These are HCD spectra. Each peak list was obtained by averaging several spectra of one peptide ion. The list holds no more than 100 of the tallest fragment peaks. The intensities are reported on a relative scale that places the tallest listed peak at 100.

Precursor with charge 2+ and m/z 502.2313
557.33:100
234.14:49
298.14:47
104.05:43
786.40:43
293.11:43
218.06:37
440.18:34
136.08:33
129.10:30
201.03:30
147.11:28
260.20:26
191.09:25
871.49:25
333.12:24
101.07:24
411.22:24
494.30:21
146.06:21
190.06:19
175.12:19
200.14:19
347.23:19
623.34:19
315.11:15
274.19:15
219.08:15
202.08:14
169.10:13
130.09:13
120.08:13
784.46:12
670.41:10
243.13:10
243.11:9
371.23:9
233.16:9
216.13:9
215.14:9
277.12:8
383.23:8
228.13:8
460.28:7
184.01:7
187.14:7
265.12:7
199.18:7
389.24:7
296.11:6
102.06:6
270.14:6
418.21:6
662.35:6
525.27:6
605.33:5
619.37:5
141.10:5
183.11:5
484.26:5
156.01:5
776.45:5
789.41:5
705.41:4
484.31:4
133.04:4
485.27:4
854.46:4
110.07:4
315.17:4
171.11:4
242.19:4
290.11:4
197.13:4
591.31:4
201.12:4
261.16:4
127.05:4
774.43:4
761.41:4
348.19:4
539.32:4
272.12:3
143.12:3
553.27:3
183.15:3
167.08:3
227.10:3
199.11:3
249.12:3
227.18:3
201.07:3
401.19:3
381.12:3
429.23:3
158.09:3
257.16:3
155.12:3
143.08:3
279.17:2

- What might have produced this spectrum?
  GC[Carbamidomethyl]YEFISK
Probability: 99%

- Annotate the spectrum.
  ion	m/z
y1	147.11
y2	234.14
y3	347.23
y4	494.30
y5	623.34
y6	786.40
b2	218.06
b3	381.12
y1-H2O	129.10
y1-NH3	130.09
y2-H2O	216.13
y5-H2O	605.33
a2	190.06
int FIS	348.19
int YEF	440.18
int YEFI	553.27
immonium E	102.06
immonium F	120.08
immonium C(cam)	133.04
immonium Y	136.08